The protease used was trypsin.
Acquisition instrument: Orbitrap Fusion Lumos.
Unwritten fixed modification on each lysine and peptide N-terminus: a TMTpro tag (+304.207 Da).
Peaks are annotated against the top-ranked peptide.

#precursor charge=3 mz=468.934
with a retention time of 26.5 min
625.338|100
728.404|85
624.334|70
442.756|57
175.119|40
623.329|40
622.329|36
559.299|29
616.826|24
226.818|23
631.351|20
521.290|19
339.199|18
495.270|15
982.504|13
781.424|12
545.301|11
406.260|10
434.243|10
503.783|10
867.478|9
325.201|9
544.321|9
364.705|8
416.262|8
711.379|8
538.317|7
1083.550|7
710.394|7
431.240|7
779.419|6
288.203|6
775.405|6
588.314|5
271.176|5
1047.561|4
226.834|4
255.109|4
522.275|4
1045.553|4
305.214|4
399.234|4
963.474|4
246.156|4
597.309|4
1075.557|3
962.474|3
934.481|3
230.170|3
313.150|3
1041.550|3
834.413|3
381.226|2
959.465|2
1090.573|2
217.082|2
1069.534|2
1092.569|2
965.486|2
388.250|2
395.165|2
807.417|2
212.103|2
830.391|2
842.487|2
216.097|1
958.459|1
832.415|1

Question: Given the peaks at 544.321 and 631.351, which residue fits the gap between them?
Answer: A residue mass of 87.032, that of serine (S), matches the observed gap of 87.030.

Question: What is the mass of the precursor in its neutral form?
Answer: (m/z − 1.00728) × 3 = 1403.780 Da.

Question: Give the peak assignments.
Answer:
175.119 → y1
216.097 → internal SQ
271.176 → y2-NH3
288.203 → y2
305.214 → whole tag
313.150 → internal PSQ
339.199 → b3++
364.705 → y6++
399.234 → y3-NH3
406.260 → b1
416.262 → y3
431.240 → b5++
434.243 → y7-NH3++
442.756 → y7++
495.270 → b6++
521.290 → b2
544.321 → y4
559.299 → b7++
631.351 → y5
710.394 → y6-H2O
711.379 → y6-NH3
728.404 → y6
867.478 → y7-NH3
982.504 → y8-NH3

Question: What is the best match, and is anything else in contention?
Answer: TDRPSQQLR
Match confidence: firm, 99%

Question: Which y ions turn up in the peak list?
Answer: y1, y2, y3, y4, y5, y6 and y7.

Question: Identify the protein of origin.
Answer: Beta-galactosidase (lacZ, P00722, Escherichia coli), residues 45 to 53.

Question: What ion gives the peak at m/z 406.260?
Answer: That's b1 at m/z 406.260, in other words the first residue (T), charge 1+.

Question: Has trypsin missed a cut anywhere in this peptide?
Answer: No site was missed.